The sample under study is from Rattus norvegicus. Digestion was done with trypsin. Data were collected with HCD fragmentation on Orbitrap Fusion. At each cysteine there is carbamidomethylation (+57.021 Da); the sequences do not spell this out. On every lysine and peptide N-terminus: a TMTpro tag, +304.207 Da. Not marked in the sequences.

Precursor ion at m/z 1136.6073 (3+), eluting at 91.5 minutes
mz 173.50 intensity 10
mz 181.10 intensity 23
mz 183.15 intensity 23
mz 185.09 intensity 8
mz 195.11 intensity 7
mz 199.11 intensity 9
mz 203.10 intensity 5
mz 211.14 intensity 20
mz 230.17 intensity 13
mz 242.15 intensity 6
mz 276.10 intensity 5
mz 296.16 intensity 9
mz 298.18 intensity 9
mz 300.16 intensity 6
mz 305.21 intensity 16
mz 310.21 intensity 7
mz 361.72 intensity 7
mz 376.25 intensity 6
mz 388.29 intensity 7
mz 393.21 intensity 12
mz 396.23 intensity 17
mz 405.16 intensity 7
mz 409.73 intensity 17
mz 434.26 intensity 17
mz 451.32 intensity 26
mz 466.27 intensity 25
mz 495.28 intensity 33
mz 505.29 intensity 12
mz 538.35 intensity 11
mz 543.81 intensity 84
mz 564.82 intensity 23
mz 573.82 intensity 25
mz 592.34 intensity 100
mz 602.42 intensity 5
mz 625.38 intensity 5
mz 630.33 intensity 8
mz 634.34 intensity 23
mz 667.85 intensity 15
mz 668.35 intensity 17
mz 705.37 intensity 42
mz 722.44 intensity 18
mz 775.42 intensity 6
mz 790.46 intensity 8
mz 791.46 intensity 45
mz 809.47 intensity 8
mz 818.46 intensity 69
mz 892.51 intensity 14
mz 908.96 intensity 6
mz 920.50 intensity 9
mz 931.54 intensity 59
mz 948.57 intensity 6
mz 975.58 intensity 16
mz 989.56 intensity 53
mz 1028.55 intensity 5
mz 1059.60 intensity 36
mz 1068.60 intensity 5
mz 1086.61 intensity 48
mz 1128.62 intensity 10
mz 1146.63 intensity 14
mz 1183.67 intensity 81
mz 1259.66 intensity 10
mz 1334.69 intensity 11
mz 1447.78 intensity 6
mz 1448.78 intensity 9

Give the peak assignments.
| m/z | ion |
|---|---|
| 451.32 | y_1 |
| 538.35 | y_2 |
| 625.38 | y_3 |
| 722.44 | y_4 |
| 361.72 | y_4^2 |
| 809.47 | y_5 |
| 434.26 | b_1 |
| 505.29 | b_2 |
| 634.34 | b_3 |
| 705.37 | b_4 |
| 818.46 | b_5 |
| 931.54 | b_6 |
| 1059.60 | b_7 |
| 1146.63 | b_8 |
| 1334.69 | b_10 |
| 1447.78 | b_11 |
| 791.46 | y_5-18 |
| 396.23 | y_5-18^2 |
| 892.51 | y_6-64 |
| 989.56 | y_7-64 |
| 1086.61 | y_8-64 |
| 1183.67 | y_9-64 |
| 1028.55 | y_17-18^2 |
| 1128.62 | b_8-18 |
| 1259.66 | b_9-18 |
| 790.46 | a_5 |
| 276.10 | SMG internal |
| 298.18 | SPI internal |
| 310.21 | PIV internal |
| 405.16 | TTDS internal |
| 305.21 | tag ion |
| 1448.78 | b_11 13C |

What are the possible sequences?
EAEALLQSMGLTTDSPIVPPPM[+15.9949]SPSSK - 0.99

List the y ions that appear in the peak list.
y1, y2, y3, y4 and y5.

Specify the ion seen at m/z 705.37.
Peak at m/z 705.37, assigned b_4: the first 4 residues (EAEA), charge 1+.